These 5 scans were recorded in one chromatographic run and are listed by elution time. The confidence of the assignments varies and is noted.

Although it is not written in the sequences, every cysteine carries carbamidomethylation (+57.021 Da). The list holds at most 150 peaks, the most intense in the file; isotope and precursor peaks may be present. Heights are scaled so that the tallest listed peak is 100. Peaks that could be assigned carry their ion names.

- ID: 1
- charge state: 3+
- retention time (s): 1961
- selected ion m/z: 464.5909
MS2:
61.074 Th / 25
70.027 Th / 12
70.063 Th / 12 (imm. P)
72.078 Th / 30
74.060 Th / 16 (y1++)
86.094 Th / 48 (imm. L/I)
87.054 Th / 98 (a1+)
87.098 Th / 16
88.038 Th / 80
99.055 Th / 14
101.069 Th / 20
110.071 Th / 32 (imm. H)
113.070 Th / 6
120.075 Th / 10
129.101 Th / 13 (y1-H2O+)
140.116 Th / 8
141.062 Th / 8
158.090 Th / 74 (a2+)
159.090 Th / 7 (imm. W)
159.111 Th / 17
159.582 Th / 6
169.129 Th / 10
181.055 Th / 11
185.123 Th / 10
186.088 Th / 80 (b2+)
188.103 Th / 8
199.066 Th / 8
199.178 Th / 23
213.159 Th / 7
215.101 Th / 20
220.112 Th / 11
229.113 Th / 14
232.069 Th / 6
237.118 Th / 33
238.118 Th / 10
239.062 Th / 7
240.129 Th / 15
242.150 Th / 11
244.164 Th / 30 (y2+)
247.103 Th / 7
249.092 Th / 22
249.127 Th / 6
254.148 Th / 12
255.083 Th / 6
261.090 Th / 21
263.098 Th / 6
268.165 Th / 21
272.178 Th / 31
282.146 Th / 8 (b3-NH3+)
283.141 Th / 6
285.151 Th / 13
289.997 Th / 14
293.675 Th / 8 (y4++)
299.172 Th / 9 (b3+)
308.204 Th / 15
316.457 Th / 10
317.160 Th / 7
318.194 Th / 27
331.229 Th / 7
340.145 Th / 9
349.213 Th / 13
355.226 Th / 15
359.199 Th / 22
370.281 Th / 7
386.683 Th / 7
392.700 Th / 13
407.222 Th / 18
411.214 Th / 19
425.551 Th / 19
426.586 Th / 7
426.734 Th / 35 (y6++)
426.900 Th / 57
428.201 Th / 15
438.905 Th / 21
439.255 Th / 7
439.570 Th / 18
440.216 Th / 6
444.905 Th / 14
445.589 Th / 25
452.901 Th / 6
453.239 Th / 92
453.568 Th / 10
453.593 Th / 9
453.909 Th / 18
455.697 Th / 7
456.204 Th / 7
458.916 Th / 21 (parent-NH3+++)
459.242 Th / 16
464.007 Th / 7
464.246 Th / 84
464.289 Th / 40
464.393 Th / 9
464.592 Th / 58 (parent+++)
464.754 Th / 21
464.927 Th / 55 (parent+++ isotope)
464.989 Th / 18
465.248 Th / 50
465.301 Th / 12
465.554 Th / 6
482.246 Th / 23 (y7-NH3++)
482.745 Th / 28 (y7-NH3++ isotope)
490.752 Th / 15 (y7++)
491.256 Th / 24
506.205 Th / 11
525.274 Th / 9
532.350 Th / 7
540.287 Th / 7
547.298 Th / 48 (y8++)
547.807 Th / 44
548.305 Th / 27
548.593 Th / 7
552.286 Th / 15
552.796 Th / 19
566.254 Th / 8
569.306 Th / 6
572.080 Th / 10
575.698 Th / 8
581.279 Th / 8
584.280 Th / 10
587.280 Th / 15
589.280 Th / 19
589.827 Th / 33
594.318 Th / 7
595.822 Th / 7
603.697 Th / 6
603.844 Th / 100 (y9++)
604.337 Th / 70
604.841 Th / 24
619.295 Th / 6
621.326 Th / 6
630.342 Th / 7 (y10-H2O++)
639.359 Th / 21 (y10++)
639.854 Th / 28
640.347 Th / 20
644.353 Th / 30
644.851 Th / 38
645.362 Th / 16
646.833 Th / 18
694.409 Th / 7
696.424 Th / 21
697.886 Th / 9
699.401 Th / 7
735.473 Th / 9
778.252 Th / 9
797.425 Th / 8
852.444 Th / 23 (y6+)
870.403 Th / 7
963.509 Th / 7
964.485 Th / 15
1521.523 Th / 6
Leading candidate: NALIQHEWRPK, 0.99
Mods: none; Precursor mass error: +2.8 ppm; Matched intensity: 29%; Cleavages seen: 8 of 10; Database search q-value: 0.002; Residues whose order the peaks leave open: H6-E7, W8-R9

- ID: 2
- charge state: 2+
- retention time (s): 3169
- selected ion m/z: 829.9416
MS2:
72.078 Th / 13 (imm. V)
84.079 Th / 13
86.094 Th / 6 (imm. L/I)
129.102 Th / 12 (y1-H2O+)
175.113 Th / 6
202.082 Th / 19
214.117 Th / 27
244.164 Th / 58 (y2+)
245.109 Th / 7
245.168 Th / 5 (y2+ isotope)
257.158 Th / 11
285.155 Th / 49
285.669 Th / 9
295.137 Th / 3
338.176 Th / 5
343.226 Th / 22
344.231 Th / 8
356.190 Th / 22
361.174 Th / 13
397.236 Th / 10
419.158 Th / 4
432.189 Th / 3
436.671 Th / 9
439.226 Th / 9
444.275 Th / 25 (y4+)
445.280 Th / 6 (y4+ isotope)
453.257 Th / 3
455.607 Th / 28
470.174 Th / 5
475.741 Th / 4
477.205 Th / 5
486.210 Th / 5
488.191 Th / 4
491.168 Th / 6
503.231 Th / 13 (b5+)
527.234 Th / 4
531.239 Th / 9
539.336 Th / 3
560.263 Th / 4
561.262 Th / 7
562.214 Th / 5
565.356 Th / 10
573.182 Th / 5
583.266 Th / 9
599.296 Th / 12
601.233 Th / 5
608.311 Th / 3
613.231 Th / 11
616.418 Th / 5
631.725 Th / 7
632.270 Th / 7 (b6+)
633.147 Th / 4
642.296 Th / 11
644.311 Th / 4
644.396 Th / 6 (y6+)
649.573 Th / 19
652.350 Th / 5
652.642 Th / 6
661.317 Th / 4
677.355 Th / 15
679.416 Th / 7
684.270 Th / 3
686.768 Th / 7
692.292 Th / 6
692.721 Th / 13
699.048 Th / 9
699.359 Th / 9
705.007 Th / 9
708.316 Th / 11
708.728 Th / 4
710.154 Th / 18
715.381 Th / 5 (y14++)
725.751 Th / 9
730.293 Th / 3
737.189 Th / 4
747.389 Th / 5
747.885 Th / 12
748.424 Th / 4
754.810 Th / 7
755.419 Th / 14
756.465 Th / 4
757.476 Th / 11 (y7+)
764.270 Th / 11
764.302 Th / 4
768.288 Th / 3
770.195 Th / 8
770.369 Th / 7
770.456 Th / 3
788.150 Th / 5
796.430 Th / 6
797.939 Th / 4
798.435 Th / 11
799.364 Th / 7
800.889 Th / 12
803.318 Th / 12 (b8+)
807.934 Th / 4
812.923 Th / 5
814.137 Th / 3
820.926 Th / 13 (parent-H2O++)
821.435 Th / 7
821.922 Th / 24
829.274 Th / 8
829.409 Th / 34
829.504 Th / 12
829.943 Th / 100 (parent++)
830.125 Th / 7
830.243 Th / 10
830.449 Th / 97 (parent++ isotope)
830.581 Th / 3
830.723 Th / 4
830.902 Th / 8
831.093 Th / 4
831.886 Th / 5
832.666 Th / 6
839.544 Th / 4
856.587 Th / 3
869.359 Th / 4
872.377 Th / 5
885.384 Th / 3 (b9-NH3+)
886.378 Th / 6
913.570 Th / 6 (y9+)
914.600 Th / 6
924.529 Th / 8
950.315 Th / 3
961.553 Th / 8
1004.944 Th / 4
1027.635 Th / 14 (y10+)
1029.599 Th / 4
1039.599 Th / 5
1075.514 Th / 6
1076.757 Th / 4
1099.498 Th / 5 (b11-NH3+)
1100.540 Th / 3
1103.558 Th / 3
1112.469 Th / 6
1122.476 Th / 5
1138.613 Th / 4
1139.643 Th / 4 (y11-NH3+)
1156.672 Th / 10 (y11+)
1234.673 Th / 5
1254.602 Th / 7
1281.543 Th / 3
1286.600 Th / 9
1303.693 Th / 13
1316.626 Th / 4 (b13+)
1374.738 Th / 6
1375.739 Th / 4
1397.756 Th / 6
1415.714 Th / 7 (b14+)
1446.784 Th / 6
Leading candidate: [Carbamyl]-VSAAMENGVLTVTVPK, 0.80

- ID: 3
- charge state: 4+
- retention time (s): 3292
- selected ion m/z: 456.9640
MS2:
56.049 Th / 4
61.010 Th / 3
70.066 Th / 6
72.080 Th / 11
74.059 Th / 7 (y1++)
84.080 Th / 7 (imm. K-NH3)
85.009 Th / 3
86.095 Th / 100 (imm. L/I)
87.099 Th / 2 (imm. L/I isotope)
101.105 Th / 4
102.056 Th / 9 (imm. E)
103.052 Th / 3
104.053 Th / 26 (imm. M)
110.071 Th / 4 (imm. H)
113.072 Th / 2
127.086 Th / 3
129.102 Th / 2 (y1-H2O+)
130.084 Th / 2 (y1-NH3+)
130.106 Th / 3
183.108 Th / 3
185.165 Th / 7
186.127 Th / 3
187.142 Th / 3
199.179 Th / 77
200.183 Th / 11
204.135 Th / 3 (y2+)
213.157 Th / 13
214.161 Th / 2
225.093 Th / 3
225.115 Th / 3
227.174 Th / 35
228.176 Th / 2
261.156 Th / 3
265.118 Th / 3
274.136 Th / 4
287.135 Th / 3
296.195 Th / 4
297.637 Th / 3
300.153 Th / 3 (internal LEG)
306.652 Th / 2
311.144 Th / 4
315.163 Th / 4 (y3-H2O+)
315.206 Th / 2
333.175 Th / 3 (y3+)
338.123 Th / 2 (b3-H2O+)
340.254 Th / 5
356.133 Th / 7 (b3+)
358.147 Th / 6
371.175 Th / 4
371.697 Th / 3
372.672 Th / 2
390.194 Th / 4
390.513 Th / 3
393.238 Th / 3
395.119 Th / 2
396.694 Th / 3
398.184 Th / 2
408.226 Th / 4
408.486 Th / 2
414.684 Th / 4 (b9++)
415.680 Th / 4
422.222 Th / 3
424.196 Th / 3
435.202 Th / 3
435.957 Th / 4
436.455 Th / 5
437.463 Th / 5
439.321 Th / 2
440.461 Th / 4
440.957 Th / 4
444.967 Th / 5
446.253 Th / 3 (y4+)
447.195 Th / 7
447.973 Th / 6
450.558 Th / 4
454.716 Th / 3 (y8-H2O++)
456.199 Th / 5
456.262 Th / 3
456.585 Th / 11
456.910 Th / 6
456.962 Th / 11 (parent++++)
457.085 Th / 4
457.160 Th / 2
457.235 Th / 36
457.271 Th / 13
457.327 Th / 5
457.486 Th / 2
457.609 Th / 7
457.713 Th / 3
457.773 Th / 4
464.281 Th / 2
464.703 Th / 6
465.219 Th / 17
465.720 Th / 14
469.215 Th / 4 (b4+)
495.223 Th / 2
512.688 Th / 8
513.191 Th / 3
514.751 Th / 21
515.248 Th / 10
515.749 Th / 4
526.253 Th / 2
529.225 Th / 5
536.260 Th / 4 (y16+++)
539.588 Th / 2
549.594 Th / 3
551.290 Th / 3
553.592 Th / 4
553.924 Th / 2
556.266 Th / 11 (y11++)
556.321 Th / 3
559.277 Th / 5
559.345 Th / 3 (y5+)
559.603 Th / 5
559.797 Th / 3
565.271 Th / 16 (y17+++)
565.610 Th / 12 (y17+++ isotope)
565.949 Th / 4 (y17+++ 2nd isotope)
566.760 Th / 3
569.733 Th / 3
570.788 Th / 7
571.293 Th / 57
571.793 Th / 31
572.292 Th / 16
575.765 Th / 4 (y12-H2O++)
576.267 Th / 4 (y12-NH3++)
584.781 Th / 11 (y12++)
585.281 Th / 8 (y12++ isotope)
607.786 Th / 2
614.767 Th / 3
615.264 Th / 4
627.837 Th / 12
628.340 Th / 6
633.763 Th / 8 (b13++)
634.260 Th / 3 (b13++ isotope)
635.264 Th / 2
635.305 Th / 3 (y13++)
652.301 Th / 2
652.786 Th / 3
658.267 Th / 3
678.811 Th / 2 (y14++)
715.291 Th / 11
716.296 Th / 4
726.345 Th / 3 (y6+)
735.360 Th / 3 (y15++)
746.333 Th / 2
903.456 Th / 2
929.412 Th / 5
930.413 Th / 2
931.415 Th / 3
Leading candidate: MSHISTGGGASLELLEGK plus a calcium ion in place of two protons (+37.947 Da), site not determined, 0.90

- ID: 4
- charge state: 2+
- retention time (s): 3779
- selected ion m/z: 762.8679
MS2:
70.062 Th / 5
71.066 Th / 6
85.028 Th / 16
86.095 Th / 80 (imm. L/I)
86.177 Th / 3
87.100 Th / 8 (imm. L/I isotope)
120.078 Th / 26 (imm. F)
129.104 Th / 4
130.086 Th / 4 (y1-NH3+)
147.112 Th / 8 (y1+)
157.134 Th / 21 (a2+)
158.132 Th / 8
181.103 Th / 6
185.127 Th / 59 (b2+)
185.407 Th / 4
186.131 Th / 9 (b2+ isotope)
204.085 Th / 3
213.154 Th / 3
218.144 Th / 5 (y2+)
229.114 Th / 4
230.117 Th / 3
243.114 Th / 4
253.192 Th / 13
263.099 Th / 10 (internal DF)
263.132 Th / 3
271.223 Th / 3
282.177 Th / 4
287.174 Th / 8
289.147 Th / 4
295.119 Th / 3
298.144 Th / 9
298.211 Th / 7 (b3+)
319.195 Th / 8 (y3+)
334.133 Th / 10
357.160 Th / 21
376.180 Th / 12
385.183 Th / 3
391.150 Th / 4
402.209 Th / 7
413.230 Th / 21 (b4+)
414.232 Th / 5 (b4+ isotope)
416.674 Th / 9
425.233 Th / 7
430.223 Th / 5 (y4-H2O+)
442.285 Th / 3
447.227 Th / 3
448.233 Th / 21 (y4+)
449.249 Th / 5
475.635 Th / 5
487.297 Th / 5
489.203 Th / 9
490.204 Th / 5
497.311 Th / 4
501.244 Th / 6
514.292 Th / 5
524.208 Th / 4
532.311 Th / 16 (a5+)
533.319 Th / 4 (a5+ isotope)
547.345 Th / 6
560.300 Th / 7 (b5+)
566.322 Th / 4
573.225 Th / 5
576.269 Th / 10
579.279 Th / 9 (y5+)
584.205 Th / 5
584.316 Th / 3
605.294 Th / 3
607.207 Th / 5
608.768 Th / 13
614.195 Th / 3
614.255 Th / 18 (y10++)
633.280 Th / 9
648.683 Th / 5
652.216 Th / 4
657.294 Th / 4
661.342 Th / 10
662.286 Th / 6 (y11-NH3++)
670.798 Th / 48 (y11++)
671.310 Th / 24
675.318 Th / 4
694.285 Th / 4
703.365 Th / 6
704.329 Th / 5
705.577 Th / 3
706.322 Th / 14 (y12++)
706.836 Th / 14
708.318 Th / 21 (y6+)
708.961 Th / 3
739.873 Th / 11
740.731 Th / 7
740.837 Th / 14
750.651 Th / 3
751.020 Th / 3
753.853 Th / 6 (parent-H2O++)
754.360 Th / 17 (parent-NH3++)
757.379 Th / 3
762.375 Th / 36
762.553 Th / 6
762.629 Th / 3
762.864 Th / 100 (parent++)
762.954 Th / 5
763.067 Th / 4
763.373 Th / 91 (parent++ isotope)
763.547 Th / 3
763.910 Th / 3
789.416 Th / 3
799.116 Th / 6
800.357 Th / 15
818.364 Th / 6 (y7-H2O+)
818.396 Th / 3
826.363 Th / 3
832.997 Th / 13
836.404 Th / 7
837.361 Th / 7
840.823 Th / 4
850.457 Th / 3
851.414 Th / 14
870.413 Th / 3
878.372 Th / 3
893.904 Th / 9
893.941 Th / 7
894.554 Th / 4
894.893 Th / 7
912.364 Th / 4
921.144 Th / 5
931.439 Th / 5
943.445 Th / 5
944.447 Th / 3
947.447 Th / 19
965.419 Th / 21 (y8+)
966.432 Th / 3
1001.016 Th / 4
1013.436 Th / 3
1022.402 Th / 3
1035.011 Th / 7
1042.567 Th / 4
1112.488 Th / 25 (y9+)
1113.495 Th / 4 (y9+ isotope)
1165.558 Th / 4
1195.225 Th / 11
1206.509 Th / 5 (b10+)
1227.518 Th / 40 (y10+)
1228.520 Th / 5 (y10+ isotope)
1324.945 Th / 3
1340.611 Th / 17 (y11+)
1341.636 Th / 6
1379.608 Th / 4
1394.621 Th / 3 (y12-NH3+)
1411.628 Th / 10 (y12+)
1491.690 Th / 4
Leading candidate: IALDFEQEMETAK, 0.99
Mods: none; Precursor mass error: +2.3 ppm; Matched intensity: 53%; Cleavages seen: 11 of 12; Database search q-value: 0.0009; Residues whose order the peaks leave open: E6-Q7

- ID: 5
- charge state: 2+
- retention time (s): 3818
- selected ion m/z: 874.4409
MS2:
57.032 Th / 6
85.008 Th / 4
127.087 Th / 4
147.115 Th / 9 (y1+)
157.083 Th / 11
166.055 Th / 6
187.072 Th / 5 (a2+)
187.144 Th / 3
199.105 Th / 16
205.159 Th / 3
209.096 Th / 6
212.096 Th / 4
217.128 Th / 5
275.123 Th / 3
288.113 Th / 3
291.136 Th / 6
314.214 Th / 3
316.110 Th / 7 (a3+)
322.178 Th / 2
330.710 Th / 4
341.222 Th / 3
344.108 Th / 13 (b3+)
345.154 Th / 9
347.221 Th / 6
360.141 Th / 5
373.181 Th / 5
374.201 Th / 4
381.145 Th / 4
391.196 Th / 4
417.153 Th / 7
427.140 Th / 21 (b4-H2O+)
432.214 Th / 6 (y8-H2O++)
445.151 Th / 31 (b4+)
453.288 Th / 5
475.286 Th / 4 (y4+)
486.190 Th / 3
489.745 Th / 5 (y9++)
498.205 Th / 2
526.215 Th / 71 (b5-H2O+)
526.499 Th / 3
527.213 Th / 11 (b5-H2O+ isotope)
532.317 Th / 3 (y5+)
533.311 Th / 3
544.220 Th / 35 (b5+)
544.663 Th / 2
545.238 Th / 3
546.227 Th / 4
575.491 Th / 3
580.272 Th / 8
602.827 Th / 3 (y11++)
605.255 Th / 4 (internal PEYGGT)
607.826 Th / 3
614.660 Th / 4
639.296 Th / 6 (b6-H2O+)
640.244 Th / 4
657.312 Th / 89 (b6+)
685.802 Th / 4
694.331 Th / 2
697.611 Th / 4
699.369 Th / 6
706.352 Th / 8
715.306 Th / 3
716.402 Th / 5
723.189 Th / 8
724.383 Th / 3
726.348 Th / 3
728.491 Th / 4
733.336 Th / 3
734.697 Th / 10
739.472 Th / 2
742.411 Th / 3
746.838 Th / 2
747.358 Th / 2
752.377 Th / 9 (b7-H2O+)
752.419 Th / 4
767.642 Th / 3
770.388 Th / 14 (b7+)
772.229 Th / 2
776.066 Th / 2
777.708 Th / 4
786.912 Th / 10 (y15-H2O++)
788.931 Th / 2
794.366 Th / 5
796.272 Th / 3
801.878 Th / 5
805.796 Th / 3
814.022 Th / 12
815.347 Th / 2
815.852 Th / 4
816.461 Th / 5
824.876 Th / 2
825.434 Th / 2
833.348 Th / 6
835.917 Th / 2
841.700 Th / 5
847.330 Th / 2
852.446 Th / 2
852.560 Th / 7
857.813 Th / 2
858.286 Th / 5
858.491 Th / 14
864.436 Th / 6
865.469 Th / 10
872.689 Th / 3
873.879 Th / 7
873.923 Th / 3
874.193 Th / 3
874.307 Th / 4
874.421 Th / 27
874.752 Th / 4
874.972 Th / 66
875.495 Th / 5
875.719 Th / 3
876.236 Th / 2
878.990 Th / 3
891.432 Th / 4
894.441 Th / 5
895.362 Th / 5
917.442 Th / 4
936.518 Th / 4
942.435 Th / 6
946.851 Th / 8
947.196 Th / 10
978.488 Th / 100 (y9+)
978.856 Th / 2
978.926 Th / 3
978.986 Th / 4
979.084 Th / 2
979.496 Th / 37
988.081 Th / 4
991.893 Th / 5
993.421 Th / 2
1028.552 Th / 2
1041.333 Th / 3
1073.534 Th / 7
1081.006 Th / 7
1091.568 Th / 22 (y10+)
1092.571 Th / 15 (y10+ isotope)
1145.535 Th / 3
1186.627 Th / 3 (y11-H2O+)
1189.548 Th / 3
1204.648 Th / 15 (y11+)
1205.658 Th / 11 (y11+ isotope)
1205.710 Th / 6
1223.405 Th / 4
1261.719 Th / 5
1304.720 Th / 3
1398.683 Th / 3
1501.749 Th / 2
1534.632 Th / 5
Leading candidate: [Formyl]-EGETVLLPEYGGTQVK, 0.90
Mods: formylation on the N-terminus; Precursor mass error: -0.2 ppm; Matched intensity: 44%; Cleavages seen: 8 of 15; Residues whose order the peaks leave open: E1-E3, P8-G11, T13-V15

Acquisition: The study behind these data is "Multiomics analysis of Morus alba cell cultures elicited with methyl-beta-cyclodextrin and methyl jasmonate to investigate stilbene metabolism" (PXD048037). The sample under study is from Morus alba. Sample details: material: suspension culture cells; extract: total protein, phenol extraction, tryptic digest. The sample was digested using trypsin. Instrument: 6550 iFunnel Q-TOF LC/MS (fragmentation by CID).